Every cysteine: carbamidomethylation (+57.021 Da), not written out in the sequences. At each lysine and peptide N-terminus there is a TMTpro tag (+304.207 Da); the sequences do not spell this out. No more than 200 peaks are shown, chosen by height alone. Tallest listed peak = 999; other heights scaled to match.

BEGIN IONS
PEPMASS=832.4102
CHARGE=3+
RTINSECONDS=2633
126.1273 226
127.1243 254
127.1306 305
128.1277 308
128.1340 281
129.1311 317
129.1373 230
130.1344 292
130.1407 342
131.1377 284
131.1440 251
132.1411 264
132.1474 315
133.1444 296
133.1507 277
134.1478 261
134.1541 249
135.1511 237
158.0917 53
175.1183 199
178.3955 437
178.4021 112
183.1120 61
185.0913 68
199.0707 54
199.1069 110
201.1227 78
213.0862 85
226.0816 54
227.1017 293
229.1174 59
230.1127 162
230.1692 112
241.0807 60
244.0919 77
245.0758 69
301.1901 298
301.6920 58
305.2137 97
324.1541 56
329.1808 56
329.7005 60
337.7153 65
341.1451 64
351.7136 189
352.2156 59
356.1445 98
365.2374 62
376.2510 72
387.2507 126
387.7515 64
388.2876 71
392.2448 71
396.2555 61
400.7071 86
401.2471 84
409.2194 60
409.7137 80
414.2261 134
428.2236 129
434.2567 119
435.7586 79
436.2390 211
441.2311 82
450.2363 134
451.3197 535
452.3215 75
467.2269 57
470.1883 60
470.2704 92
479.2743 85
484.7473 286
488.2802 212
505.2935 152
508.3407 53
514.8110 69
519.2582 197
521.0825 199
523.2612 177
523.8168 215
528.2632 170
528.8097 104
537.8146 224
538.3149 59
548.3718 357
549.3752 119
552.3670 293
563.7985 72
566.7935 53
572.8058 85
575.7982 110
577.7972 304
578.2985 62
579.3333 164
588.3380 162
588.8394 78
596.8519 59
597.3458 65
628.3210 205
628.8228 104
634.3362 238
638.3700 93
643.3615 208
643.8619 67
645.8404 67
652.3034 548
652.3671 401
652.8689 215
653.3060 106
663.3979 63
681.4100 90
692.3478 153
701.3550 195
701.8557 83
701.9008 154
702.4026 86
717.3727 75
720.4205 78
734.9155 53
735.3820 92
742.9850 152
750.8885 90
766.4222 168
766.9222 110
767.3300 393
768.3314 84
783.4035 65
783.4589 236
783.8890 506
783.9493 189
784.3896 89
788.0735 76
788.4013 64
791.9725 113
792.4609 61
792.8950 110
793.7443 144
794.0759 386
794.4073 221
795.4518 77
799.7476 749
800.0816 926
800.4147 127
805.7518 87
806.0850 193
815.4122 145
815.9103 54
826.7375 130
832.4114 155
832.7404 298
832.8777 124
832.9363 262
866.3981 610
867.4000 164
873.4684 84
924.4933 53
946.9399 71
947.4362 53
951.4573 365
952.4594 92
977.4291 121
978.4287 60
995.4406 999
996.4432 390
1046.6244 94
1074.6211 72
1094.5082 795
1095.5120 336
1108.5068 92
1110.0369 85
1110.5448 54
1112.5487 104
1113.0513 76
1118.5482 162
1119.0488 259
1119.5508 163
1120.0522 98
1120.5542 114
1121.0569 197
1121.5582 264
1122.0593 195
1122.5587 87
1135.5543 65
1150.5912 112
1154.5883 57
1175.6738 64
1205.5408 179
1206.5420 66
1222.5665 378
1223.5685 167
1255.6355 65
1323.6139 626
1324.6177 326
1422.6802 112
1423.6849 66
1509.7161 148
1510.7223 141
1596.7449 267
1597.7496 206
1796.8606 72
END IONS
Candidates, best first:
1) RAS(+79.97)TVSSVTQVEVDENAYR (strong)
Modified residues: phosphorylation on S3
Chemical formula: C95[13C]7H169N28[15N]2O40P
Monoisotopic mass: 2494.2026 Da
Share of listed intensity explained: 61%
Bonds covered: 14 of 18
Residues the ladder does not order: R1-S3, T4-V5, A17-Y18
Explained peaks: reporter ion (126.1273), reporter ion (127.1243), reporter ion (127.1306), reporter ion (128.1277), reporter ion (128.1340), reporter ion (129.1311), reporter ion (129.1373), reporter ion (130.1344), reporter ion (130.1407), reporter ion (131.1377), reporter ion (131.1440), reporter ion (132.1411), reporter ion (132.1474), reporter ion (133.1444), reporter ion (133.1507), reporter ion (134.1478), reporter ion (134.1541), reporter ion (135.1511), y1-NH3 (158.0917), y1 (175.1183), int(TV-H2O) (183.1120), int(TV) (201.1227), int(EN-H2O) (226.0816), int(VE) (229.1174), int(TQ) (230.1127), int(EN) (244.0919), int(DE) (245.0758), b3-H3PO4++ (301.1901), b3-H3PO4++ isotope (301.6920), tag ion (305.2137), int(VTQ) (329.1808), b4-H3PO4++ (351.7136), b4-H3PO4++ isotope (352.2156), b5-H3PO4++ (401.2471), y3 (409.2194), b5-H2O++ (441.2311), b5++ (450.2363), b6-H2O++ (484.7473), b7-H3PO4++ (488.2802), y4 (523.2612), b7-H2O++ (528.2632), b8-H3PO4++ (537.8146), b8-H3PO4++ isotope (538.3149), b8-H2O++ (577.7972), b8-H2O++ isotope (578.2985), b9-H3PO4++ (588.3380), b9-H3PO4++ isotope (588.8394), b9-H2O++ (628.3210), b9-H2O++ isotope (628.8228), y5 (652.3034), b10-H3PO4++ (652.3671), b10-H3PO4++ isotope (652.8689), y5 isotope (653.3060), b10-H2O++ (692.3478), b10++ (701.3550), b10++ isotope (701.8557), b11-H3PO4++ (701.9008), b11-H3PO4++ isotope (702.4026), b11++ (750.8885), b12-H3PO4++ (766.4222), b12-H3PO4++ isotope (766.9222), y6 (767.3300), y6 isotope (768.3314), prec-H3PO4+++ (799.7476), prec-H3PO4+++ isotope (800.0816), prec-H3PO4+++ 2nd isotope (800.4147), b12++ (815.4122), b12++ isotope (815.9103), prec-NH3+++ (826.7375), prec+++ (832.4114), prec+++ isotope (832.7404), y7 (866.3981), y7 isotope (867.4000), b14-H3PO4++ (873.4684), y8-H2O (977.4291), y8-H2O isotope (978.4287), y8 (995.4406), y8 isotope (996.4432), b8-H3PO4 (1074.6211), y9 (1094.5082), y9 isotope (1095.5120), b8-H2O (1154.5883), b9-H3PO4 (1175.6738), y10-NH3 (1205.5408), y10-NH3 isotope (1206.5420), y10 (1222.5665), y10 isotope (1223.5685), b9-H2O (1255.6355), y11 (1323.6139), y11 isotope (1324.6177), y12 (1422.6802), y12 isotope (1423.6849), y13 (1509.7161), y13 isotope (1510.7223), y14 (1596.7449), y14 isotope (1597.7496), y16 (1796.8606)

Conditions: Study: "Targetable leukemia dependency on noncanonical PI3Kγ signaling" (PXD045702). Origin (species): Homo sapiens. Conditions of this sample: extract: phosphopeptide enrichment (Fe-NTA). Proteolysis was carried out with trypsin. Run on Orbitrap Fusion Lumos, fragmented with HCD.